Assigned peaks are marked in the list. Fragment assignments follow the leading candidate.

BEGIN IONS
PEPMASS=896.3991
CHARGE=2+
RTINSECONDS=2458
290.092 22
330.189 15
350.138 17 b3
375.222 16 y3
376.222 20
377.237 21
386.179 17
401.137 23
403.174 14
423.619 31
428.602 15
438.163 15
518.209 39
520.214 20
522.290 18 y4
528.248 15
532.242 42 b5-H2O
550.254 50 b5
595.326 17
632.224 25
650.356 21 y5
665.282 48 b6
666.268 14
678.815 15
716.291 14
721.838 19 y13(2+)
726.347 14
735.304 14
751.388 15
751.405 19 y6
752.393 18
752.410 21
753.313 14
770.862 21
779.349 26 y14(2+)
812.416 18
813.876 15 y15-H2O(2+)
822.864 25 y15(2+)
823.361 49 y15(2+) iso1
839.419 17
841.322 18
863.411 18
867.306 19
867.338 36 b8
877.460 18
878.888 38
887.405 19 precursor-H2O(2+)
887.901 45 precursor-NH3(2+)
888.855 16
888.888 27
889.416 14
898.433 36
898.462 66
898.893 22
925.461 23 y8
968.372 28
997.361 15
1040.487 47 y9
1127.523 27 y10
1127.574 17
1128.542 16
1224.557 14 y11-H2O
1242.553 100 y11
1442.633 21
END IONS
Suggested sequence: FSDSLDSN(+0.98)SSTQFEVK - 0.95
Molecular formula: C76H114N18O32 | Error: -0.6 ppm | Bonds covered: 11 of 15 | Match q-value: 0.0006 | Precursor neutral mass: 1790.784 Da | Order not shown by the fragments: S4-L5, E14-K16

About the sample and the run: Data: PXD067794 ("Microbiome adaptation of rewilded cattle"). Taxonomy: Bos taurus. The sample: material: feces; setting: rewilded free-ranging herd, forest and coastal foraging; extract: microbial cell protein, in-gel tryptic digest. The proteins had been digested by trypsin. The measurements were made on timsTOF Pro.